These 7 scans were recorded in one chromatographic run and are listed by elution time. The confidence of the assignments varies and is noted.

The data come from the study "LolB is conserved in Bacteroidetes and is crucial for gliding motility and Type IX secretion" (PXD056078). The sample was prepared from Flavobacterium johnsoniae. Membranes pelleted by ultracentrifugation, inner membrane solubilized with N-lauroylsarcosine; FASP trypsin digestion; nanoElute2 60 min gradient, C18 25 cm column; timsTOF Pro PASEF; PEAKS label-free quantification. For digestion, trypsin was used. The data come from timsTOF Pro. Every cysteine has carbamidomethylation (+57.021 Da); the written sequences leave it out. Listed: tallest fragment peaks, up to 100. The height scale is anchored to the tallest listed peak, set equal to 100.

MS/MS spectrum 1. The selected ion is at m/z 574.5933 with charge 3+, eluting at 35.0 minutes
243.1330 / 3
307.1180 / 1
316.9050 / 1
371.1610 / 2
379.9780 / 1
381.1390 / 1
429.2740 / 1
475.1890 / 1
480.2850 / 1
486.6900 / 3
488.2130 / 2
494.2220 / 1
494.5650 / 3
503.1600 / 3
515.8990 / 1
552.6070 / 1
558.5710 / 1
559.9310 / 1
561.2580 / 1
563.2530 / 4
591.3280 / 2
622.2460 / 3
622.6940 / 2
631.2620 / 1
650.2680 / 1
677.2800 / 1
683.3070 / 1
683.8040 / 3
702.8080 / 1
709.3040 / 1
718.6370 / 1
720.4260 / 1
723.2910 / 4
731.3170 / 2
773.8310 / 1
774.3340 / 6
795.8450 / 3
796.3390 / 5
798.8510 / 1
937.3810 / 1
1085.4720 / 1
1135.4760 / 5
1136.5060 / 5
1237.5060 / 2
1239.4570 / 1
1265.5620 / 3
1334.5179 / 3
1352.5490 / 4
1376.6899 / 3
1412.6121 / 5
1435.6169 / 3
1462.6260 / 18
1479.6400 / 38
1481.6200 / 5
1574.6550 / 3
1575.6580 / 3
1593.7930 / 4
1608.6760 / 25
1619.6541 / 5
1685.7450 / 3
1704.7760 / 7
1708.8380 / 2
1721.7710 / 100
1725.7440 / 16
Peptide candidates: no peptide assigned
Observed mass: 1720.758 Da

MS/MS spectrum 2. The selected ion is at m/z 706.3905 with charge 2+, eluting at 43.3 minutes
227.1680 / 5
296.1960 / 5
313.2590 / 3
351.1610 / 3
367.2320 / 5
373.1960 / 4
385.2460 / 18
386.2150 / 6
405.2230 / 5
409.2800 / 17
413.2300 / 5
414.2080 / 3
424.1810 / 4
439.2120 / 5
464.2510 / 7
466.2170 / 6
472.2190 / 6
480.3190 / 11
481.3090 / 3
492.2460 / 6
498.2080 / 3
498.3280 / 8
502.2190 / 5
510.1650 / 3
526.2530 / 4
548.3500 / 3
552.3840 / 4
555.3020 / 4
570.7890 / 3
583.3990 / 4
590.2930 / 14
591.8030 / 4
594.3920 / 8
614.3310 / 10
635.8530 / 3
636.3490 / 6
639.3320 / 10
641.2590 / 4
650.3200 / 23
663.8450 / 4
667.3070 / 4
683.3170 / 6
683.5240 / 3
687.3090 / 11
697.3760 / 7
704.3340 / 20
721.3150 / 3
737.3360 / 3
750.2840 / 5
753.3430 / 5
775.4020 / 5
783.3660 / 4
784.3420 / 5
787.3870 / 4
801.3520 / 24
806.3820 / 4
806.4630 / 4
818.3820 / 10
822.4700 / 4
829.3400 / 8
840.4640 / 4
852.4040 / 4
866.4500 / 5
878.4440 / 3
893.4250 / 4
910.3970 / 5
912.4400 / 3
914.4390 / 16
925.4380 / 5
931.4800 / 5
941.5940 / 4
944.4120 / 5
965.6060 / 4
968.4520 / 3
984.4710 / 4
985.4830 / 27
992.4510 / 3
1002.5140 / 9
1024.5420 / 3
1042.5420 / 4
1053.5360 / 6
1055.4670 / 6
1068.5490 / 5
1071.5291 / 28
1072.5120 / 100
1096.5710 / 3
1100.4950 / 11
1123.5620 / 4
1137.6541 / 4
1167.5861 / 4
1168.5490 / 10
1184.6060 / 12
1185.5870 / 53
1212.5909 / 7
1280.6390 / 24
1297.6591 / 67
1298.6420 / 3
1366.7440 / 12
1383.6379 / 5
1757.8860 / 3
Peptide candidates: unidentified
Observed mass: 1410.766 Da

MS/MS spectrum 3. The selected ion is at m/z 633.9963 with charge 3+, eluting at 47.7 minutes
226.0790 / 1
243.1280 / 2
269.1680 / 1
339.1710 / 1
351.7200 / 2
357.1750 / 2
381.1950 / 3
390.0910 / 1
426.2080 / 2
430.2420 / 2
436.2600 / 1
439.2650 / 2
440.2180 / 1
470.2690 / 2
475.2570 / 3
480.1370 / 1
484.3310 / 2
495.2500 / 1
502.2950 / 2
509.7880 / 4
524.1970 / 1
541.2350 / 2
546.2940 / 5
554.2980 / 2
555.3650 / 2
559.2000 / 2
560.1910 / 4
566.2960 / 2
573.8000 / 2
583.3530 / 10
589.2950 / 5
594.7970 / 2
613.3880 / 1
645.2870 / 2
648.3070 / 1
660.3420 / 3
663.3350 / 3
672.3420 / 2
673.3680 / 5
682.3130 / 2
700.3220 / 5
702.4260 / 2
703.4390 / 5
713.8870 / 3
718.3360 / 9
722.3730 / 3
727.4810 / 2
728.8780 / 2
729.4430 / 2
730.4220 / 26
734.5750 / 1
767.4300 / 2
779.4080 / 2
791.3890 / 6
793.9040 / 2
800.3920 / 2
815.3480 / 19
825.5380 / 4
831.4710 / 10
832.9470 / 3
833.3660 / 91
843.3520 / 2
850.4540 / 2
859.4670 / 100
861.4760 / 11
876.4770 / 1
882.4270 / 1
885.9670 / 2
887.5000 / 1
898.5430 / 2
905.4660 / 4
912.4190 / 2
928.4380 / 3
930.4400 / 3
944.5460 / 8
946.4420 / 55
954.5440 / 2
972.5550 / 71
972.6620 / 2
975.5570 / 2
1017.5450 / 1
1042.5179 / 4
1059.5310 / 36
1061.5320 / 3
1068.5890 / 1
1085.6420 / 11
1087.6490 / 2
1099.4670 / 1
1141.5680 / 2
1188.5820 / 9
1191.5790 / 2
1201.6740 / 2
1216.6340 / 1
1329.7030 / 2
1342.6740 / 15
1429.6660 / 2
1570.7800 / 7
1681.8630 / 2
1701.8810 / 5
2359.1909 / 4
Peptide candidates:
1. RALELFELID(-h2o)ENEAAGK, 60%
2. RALELFELIDE(-h2o)NEAAGK, 15%
The doubt is over which residue is modified.
Observed mass: 1898.967 Da
Fragment matches for the leading candidate: 475.2570 is y5, 589.2950 is y6 +N, 718.3360 is y7 +E, 815.3480 is y8 +D(-h2o), 928.4380 is y9 +I, 470.2690 is b4, 583.3530 is b5 +L, 730.4220 is b6 +F, 859.4670 is b7 +E, 430.2420 is b7^2, 972.5550 is b8 +L, 1085.6420 is b9 +I, 700.3220 is y7-18, 954.5440 is b8-18, 1068.5890 is b9-17, 555.3650 is a5, 702.4260 is a6, 831.4710 is a7

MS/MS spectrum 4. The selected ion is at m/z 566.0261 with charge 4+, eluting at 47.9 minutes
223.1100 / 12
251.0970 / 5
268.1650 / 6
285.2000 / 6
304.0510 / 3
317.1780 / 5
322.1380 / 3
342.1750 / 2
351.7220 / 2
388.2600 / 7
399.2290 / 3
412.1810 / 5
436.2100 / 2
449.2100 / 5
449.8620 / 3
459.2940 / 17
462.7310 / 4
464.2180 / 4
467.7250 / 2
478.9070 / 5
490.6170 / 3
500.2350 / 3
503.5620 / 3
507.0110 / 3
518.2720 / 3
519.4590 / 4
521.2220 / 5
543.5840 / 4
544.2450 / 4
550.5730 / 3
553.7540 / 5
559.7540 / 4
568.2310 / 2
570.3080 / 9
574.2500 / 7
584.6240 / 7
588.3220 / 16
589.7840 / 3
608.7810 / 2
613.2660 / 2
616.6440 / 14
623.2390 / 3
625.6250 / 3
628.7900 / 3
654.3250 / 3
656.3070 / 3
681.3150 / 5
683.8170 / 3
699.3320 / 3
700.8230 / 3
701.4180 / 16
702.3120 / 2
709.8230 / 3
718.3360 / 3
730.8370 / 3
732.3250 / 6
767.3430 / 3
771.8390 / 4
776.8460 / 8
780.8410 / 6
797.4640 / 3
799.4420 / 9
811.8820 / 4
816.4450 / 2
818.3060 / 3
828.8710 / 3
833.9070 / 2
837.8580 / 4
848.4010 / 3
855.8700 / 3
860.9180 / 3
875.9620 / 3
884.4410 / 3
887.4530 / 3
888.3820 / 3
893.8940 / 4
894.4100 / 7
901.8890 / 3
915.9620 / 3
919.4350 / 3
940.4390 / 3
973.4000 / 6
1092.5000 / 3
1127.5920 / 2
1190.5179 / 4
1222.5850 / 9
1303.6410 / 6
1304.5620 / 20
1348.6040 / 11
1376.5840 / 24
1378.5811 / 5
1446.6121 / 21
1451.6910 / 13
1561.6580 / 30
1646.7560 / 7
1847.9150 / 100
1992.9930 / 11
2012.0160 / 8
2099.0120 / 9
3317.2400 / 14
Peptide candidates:
1. YSYPGIEQTLNAANLEAAVAK plus a calcium ion in place of two protons (+37.947 Da), site not determined, 40%
Observed mass: 2260.075 Da
Fragment matches: 388.2600 is y4, 459.2940 is y5 +A, 701.4180 is y7 +LE, 1847.9150 is y18, 462.7310 is y18^4, 568.2310 is b5, 681.3150 is b6 +I, 1190.5179 is b10, 1304.5620 is b11 +N, 1446.6121 is b13 +AA, 797.4640 is y8-18, 399.2290 is y8-18^2, 915.9620 is y18-17^2, 1992.9930 is y19-18, 223.1100 is a2, 268.1650 is PGI internal

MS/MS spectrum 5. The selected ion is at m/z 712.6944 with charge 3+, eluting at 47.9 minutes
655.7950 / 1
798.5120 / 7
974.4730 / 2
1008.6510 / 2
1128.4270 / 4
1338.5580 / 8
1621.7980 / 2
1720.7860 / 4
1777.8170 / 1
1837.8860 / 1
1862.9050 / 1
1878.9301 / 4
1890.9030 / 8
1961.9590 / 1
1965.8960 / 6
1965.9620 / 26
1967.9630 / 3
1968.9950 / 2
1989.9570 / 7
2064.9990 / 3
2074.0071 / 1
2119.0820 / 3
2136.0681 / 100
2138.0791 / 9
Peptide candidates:
1. AVSGTVSDNAGMPLPGVSVLVK, carrying a calcium ion in place of two protons (+37.947 Da) at an undetermined site, 40%
Observed mass: 2135.061 Da
Fragment matches: 798.5120 is y8, 1008.6510 is y10 +PL, 1621.7980 is y16, 1878.9301 is y19 +GTV, 1965.9620 is y20 +S, 2064.9990 is y21 +V, 1128.4270 is b12, 1338.5580 is b14 +PL, 1777.8170 is b19, 1890.9030 is b20 +L, 1989.9570 is b21 +V, 974.4730 is y20-18^2, 1862.9050 is a20, 1961.9590 is a21, 2136.0681 is p

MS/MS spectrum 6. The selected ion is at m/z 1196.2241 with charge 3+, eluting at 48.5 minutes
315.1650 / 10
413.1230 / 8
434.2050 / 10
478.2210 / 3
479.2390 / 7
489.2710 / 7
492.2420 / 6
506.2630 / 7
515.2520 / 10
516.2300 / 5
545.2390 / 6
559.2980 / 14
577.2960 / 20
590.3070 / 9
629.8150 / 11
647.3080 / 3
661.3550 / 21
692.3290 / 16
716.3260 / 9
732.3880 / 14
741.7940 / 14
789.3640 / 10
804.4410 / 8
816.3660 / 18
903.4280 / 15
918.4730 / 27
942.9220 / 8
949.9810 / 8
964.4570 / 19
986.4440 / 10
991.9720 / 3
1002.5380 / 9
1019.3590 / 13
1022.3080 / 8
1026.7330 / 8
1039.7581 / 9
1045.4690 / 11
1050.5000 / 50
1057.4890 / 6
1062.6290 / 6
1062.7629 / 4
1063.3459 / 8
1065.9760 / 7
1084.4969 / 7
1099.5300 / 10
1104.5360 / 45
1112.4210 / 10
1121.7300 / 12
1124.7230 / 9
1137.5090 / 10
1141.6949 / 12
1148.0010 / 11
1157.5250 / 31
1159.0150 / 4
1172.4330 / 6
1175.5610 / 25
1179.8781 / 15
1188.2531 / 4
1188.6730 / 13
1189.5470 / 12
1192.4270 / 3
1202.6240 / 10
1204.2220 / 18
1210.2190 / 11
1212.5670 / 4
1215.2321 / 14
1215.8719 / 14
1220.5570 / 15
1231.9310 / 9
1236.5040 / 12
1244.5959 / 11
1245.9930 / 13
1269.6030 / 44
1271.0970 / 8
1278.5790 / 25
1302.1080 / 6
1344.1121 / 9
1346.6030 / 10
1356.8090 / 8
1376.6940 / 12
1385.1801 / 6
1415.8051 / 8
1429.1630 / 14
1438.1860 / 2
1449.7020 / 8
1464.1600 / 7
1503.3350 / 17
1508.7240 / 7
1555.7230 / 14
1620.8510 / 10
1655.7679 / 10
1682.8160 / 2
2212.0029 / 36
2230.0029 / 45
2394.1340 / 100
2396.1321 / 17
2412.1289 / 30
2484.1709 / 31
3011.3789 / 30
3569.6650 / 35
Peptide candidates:
1. TAAAYVDPNFPENNS(-h2o)DPVNNVTVAWDAAATNEVK, 15%
2. TAAAYVDPNFPENNSD(-h2o)PVNNVTVAWDAAATNEVK, 15%
3. TAAAYVDPNFPE(-h2o)NNSDPVNNVTVAWDAAATNEVK, 10%
The doubt is over which residue is modified.
Observed mass: 3585.650 Da
Fragment matches for the leading candidate: 489.2710 is y4, 590.3070 is y5 +T, 661.3550 is y6 +A, 732.3880 is y7 +A, 1104.5360 is y10 +WDA, 1175.5610 is y11 +A, 949.9810 is y18^2, 1220.5570 is y23^2, 315.1650 is b4, 478.2210 is b5 +Y, 577.2960 is b6 +V, 692.3290 is b7 +D, 789.3640 is b8 +P, 903.4280 is b9 +N, 1050.5000 is b10 +F, 2212.0029 is b21, 2412.1289 is b23 +TV, 559.2980 is b6-18, 2394.1340 is b23-18

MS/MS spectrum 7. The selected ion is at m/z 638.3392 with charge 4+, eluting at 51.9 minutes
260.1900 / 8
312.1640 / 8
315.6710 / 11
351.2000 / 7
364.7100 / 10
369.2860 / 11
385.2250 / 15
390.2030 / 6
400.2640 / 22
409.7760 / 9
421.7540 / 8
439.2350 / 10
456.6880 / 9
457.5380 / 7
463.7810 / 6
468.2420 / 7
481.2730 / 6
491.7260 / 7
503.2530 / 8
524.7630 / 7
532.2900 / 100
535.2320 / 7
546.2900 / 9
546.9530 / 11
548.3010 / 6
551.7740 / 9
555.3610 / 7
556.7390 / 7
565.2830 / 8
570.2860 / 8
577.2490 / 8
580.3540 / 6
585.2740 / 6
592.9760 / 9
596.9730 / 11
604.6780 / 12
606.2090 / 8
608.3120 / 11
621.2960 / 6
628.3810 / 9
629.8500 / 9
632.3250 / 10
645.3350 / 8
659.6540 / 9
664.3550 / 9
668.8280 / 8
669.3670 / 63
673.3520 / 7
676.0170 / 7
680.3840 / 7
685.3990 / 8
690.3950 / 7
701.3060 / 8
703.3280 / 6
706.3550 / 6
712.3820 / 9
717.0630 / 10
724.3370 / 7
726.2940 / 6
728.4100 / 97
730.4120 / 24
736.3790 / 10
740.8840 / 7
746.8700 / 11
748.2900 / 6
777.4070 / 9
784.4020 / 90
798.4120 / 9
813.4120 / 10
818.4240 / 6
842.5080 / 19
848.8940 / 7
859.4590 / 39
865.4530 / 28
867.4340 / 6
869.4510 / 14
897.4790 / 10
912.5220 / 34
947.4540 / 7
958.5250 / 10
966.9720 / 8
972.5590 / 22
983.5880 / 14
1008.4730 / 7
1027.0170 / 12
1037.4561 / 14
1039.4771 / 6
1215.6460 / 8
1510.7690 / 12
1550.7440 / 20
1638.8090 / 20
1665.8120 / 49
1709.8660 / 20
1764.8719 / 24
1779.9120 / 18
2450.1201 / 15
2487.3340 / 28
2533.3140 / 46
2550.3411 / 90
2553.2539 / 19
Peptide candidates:
1. RLDFPVLAAPAVTFGDITEVPKR + a calcium ion in place of two protons (+37.947 Da) (site open), 40%
Observed mass: 2549.328 Da
Fragment matches: 400.2640 is y3 +PKR, 628.3810 is y5 +EV, 842.5080 is y7 +IT, 421.7540 is y7^2, 784.4020 is y14^2, 1638.8090 is y15 +A, 546.9530 is y15^3, 1709.8660 is y16 +A, 608.3120 is y17^3 +L, 385.2250 is b3 +RLD, 532.2900 is b4 +F, 728.4100 is b6 +PV, 364.7100 is b6^2, 912.5220 is b8 +LA, 1550.7440 is y14-17, 2550.3411 is p